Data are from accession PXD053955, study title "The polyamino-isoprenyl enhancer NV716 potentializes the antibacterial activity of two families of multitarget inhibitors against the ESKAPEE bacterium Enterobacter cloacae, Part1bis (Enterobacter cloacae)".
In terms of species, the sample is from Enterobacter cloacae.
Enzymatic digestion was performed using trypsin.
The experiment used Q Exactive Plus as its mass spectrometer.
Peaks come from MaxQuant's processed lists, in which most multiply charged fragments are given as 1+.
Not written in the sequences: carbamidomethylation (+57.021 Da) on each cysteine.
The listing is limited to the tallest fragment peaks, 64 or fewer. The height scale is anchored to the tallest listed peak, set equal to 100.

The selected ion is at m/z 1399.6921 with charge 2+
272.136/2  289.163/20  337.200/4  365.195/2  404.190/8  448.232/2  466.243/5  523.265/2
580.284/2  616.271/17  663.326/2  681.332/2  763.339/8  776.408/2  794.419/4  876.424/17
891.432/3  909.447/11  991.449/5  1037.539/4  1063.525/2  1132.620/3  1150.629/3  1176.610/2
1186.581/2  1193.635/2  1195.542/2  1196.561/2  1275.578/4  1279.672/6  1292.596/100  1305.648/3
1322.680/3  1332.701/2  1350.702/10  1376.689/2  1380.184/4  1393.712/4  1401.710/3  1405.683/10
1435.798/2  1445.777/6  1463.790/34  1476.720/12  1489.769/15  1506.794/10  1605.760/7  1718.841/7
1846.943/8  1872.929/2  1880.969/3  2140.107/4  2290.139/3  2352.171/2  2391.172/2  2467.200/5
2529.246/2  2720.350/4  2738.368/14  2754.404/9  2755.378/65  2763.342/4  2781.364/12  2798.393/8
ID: GLGHTGGTLDK(carb)LEAIPGFDIFPDDNR
Reliability: strong, 90%
Mods: carbamylation on K11
Intensity explained: 59%
Bonds covered: 19 of 25
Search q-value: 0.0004
Precursor neutral mass: 2797.370 Da
Stretches of unproven order: G1-H4, G17-F18, P22-D23, N25-R26
Fragment matches: [(1292.596, "y11"), (289.163, "y2"), (876.424, "y7"), (616.271, "y5"), (1489.769, "b15-NH3"), (1476.720, "y13"), (909.447, "b10"), (1506.794, "b15"), (1405.683, "y12"), (404.190, "y3"), (763.339, "y6"), (2798.393, "parent"), (1605.760, "y14"), (1718.841, "y15"), (466.243, "b5"), (991.449, "y8"), (1275.578, "y11-NH3"), (1393.712, "b14"), (794.419, "b9"), (337.200, "a4"), (1305.648, "b13-NH3"), (1322.680, "b13"), (891.432, "b10-H2O"), (776.408, "b9-H2O"), (681.332, "b8"), (365.195, "b4"), (1376.689, "b14-NH3"), (663.326, "b8-H2O"), (1176.610, "b12-NH3"), (1195.542, "y10"), (1063.525, "b11-NH3"), (448.232, "b5-H2O"), (523.265, "b6"), (1872.929, "y16-NH3"), (272.136, "y2-NH3"), (580.284, "b7"), (1193.635, "b12")]